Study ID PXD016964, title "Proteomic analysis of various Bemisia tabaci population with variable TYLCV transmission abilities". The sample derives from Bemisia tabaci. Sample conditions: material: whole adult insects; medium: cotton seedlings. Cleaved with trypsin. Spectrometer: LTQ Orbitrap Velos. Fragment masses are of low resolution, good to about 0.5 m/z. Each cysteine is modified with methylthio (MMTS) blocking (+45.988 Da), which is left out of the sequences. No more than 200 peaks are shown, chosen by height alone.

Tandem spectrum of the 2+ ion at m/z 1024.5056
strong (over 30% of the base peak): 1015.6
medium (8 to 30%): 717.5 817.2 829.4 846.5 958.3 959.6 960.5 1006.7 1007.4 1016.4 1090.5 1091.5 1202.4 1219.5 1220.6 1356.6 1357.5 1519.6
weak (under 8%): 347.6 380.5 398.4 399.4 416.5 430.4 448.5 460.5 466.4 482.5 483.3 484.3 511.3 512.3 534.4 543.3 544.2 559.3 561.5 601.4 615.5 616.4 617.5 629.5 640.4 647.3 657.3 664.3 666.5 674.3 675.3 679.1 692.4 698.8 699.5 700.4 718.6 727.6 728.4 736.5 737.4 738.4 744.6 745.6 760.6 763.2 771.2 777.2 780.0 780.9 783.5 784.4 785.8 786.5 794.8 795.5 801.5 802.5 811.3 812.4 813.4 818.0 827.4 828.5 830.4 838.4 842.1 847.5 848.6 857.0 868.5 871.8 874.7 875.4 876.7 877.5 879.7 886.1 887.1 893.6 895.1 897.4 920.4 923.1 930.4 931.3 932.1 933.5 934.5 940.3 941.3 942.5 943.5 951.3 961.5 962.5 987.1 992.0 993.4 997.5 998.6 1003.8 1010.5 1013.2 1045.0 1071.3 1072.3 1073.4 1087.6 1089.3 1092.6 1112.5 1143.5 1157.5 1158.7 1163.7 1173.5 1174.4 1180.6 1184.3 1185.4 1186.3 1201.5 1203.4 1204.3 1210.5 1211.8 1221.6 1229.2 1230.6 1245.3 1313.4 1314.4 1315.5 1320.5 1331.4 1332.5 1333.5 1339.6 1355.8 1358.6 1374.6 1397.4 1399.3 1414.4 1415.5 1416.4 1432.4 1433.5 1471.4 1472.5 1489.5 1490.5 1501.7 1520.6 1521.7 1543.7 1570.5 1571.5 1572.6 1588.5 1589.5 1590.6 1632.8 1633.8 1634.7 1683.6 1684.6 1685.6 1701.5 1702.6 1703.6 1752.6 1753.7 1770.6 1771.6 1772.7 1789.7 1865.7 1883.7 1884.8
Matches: {"EGNDLYHEMIETGVISLK": "99%"}
Modifications: none
Elemental formula: C89H142N22O31S
Precursor mass error: +1.7 ppm
Species: Bemisia tabaci
Measured neutral mass: 2046.997 Da
Peak annotations: 511.3 b5-H2O, 616.4 y6, 617.5 y6 M+1, 674.3 b6-H2O, 717.5 y7, 718.6 y7 M+1, 760.6 y13²⁺, 811.3 b7-H2O, 817.2 y14²⁺, 829.4 b7 or y8-NH3, 846.5 y8, 847.5 y8 M+1, 940.3 b8-H2O, 958.3 b8, 959.6 y9, 1015.6 parent-H2O²⁺, 1071.3 b9-H2O, 1089.3 b9, 1090.5 y10, 1091.5 y10 M+1, 1184.3 b10-H2O, 1202.4 b10, 1203.4 b10 M+1, 1219.5 y11, 1220.6 y11 M+1, 1313.4 b11-H2O, 1331.4 b11, 1332.5 b11 M+1, 1356.6 y12, 1357.5 y12 M+1, 1414.4 b12-H2O, 1415.5 b12-NH3, 1416.4 b12-NH3 M+1, 1519.6 y13, 1520.6 y13 M+1, 1570.5 b14-H2O, 1571.5 b14-NH3, 1572.6 b14-NH3 M+1, 1588.5 b14, 1589.5 b14 M+1, 1683.6 b15-H2O, 1701.5 b15, 1702.6 b15 M+1